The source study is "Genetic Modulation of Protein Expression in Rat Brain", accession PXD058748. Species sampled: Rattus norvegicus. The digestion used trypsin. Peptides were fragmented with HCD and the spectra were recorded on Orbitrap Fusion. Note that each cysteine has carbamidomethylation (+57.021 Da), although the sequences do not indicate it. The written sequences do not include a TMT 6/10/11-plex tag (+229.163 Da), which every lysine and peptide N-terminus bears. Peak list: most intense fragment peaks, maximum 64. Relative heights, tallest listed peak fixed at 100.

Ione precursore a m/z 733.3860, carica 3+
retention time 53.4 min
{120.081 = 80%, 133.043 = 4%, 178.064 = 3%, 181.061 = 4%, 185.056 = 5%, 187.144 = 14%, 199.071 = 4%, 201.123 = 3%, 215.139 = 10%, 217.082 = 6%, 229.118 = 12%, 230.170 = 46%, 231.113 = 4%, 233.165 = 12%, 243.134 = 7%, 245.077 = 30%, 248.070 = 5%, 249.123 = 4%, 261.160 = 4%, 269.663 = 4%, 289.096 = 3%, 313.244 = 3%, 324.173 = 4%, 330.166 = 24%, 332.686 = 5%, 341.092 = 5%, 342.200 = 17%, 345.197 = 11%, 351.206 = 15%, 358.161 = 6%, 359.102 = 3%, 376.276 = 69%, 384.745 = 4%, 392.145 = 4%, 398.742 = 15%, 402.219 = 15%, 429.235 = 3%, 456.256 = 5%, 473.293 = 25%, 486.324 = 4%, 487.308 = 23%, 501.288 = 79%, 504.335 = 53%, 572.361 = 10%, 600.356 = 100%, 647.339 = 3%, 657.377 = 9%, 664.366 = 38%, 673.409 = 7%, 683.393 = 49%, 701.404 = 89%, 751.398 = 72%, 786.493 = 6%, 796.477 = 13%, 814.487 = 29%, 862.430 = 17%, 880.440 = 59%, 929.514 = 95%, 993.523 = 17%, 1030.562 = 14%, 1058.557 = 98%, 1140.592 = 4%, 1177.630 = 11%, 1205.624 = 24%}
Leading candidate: DGVVTIDEFIESCQK
Chance of being right: 99%
Could also be: n/a
Elemental formula: C90[13C]8H158N20[15N]2O32S
Share of listed intensity explained: 93%
Backbone bonds with an ion: 14 of 14
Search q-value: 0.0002
Source protein: Kv channel-interacting protein 4 (Kcnip4, Q99MG9)
Order not fixed by the main ion series: none
Fragment matches: b4 = 600.356; b8 = 1058.557; b7 = 929.514; b5 = 701.404; Imm-F = 120.081; b3 = 501.288; y4 = 751.398; y1 = 376.276; y5 = 880.440; y2 = 504.335; b5-H2O = 683.393; tag ion = 230.170; y3 = 664.366; internal DE = 245.077; b6 = 814.487; a3 = 473.293; internal TID = 330.166; b9 = 1205.624; y2-NH3 = 487.308; y6 = 993.523; y5-H2O = 862.430; b2 = 402.219; a8 = 1030.562; internal TI-CO = 187.144; b6-H2O = 796.477; internal ID = 229.118; internal FI-CO = 233.165; a9 = 1177.630; b1 = 345.197; internal TI = 215.139; a4 = 572.361; internal IE = 243.134; a5 = 673.409; internal IDE = 358.161; internal ES = 217.082; a6 = 786.493; y3^2 = 332.686; internal SC = 248.070; y7 = 1140.592; Imm-C(cam) = 133.043; internal DEF = 392.145; y2-H2O = 486.324; internal FI = 261.160; internal ES-H2O = 199.071; y3-NH3^2 = 324.173; internal VT = 201.123; internal CQ = 289.096; internal VTID = 429.235; y3-NH3 = 647.339